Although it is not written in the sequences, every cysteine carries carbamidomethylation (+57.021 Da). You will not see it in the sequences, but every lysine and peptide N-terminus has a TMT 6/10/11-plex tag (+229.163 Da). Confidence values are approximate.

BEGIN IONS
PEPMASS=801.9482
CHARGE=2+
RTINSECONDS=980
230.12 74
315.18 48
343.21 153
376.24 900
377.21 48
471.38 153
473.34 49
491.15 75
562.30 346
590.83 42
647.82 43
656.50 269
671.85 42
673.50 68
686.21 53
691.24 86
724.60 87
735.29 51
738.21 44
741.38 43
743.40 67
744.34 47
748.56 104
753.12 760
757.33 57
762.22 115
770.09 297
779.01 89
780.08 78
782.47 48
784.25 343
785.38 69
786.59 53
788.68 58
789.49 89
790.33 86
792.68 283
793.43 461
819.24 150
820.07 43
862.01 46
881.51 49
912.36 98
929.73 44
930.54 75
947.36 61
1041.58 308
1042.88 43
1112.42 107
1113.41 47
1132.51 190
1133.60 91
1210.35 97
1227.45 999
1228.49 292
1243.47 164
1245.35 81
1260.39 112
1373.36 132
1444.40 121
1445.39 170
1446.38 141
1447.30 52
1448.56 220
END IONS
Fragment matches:
315.18,a1
343.21,b1
376.24,y1
377.21,y1+i
471.38,b2
473.34,y2-H2O
491.15,y2
562.30,y3
656.50,b4
691.24,y4
762.22,y5
784.25,b5
785.38,b5+i
792.68,precursor-H2O²⁺
819.24,y6
820.07,y6+i
912.36,b7
930.54,y7-NH3
947.36,y7
1041.58,b8
1112.42,b9
1113.41,b9+i
1132.51,y9
1133.60,y9+i
1227.45,b10
1228.49,b10+i
1243.47,y10-NH3
1260.39,y10
Likeliest peptide: LQGQQGAEADK, probability 0.99
Formula: C62[13C]8H117N17[15N]2O23 | Monoisotopic mass: 1601.8779 Da | Explained intensity: 58% | Order taken from the database: G3-Q4

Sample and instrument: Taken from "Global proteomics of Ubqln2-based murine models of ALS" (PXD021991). Species in the dataset: Homo sapiens and Mus musculus. Experimental condition: material: hippocampus; tmt channels: Ubqln2 knockout and wild type littermates mixed; method: TMT10-plex SPS-MS3, Orbitrap Fusion; fraction: 1. Digestion was done with trypsin. Fragmentation: CID. Fragment tolerance: 0.5 m/z.